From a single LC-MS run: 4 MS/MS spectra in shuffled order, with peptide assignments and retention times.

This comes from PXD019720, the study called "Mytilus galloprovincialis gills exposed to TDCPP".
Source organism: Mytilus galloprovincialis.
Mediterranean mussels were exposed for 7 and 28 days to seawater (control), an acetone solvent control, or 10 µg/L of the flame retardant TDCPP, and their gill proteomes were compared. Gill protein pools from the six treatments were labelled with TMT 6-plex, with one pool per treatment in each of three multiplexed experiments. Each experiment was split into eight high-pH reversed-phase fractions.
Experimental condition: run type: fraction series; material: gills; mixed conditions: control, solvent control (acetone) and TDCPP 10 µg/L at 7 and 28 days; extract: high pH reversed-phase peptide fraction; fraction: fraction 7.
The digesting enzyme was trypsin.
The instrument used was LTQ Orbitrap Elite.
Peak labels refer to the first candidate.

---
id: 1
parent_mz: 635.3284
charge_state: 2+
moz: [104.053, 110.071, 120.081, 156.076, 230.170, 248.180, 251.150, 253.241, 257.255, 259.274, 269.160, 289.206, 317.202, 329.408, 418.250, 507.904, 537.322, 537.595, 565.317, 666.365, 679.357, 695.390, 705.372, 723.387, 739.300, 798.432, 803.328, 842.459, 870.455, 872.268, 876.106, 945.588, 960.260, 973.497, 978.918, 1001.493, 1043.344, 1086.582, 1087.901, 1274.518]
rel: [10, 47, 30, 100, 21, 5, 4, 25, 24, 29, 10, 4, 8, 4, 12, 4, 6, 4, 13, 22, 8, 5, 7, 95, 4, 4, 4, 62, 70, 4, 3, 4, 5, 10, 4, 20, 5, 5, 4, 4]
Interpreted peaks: 156.076 y1, 723.387 b5, 870.455 b6, 842.459 a6, 110.071 immonium H, 120.081 immonium F, 666.365 b4, 230.170 cleaved tag, 1001.493 b7, 565.317 b3, 418.250 b2, 104.053 immonium M, 269.160 y2, 973.497 a7, 317.202 b1, 705.372 b5-H2O, 537.322 a3, 695.390 a5, 289.206 a1, 251.150 y2-H2O
Top hit: [+229.1629]-STFTGFMLH - 99%
Eluted at 146.5 min

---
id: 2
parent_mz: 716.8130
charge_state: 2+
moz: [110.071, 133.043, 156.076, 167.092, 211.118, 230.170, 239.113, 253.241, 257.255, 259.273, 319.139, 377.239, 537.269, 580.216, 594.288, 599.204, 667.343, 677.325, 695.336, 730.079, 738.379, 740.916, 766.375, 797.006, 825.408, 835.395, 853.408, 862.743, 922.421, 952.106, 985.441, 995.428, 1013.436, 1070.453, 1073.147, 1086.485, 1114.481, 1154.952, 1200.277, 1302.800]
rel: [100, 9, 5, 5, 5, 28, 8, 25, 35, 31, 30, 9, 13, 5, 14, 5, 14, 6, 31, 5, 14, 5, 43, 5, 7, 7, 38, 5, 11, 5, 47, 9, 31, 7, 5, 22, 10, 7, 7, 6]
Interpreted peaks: 110.071 immonium H, 985.441 a7, 766.375 b5, 853.408 b6, 1013.436 b7, 695.336 b4, 319.139 y2, 230.170 cleaved tag, 1086.485 a8, 594.288 b3, 738.379 a5, 667.343 a4, 537.269 b2, 1114.481 b8, 995.428 b7-H2O, 133.043 immonium C(cam), 377.239 b1, 239.113 internal-TH, 835.395 b6-H2O, 825.408 a6, 677.325 b4-H2O, 211.118 internal-TH-CO, 580.216 y4
Top hit: [+229.1629]-FC[+57.0215]GTASC[+57.0215]THY - 99%
Eluted at 77.8 min

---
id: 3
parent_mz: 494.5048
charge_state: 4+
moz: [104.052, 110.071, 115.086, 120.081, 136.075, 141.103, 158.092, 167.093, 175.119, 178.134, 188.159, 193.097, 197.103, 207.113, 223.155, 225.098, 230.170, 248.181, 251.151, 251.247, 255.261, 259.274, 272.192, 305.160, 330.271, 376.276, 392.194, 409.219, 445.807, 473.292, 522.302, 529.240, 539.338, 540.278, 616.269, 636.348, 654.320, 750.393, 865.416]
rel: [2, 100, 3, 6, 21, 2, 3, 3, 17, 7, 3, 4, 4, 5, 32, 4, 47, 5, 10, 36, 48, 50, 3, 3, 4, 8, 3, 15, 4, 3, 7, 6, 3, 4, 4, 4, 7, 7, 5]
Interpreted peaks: 110.071 immonium H, 230.170 cleaved tag, 223.155 a2, 136.075 immonium Y, 175.119 y1, 409.219 y3, 251.151 b2, 750.393 y6, 522.302 y4, 120.081 immonium F, 529.240 b4, 865.416 y7, 225.098 internal-SH, 616.269 b5, 636.348 y5, 197.103 internal-SH-CO, 158.092 y1-NH3, 473.292 internal-K[+229.1629]D, 305.160 y2-NH3, 392.194 y3-NH3
Top hit: HIYDSHK[+229.1629]DNNISFR - 99%
Eluted at 57.7 min

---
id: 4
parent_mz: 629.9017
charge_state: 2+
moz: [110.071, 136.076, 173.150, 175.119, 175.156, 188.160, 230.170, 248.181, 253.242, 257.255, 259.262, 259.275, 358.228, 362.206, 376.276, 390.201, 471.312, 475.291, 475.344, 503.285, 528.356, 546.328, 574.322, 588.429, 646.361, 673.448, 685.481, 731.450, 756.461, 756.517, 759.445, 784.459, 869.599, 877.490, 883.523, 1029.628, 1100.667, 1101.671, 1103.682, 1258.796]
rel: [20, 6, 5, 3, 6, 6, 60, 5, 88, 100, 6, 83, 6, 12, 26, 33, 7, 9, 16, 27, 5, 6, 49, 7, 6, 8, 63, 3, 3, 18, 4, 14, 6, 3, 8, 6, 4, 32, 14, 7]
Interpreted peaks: 685.481 y4, 230.170 cleaved tag, 574.322 b3, 390.201 b1, 503.285 b2, 376.276 y1, 756.517 y5, 475.344 y2, 784.459 b5, 362.206 a1, 475.291 a2, 883.523 b6, 588.429 y3, 1258.796 precursor, 546.328 a3, 869.599 y6, 756.461 a5
Top hit: [+229.1629]-C[+57.0215]LAPLVK[+229.1629] - 99%
Eluted at 116.3 min